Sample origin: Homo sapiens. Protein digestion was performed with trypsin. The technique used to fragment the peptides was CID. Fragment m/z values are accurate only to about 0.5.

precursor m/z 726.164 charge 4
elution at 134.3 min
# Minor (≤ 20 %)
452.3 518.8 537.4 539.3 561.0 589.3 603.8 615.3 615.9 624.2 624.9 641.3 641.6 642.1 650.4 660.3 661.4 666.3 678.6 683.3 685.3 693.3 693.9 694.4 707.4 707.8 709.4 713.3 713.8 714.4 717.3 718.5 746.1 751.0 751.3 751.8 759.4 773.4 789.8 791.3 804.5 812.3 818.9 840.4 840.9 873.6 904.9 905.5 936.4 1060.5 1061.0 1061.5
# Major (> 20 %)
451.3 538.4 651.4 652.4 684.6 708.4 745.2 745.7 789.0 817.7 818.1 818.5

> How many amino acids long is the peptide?
17 residues long.

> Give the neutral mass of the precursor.
A neutral mass of 2900.627 Da follows from (m/z − 1.00728) × 4.

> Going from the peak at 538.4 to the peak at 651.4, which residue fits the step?
The gap comes to 113.0. The residue that fits is leucine or isoleucine (L/I), residue mass 113.1.

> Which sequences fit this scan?
[TMTpro]-DLC[Carbamidomethyl]QDPTIK[TMTpro]ELESIISK[TMTpro] 99%

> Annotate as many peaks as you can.
451.3 → y1
452.3 → y1 13C
538.4 → y2
539.3 → y2 13C
615.3 → b8-H2O^2
651.4 → y3
652.4 → y3 13C
693.3 → b3
840.4 → b9^2
905.5 → b10^2
936.4 → b5

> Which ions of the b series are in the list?
b3, b5, b9 and b10.

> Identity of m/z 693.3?
m/z 693.3 is b3: the first 3 residues (DLC), charge 1+.

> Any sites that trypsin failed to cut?
1, namely after K9.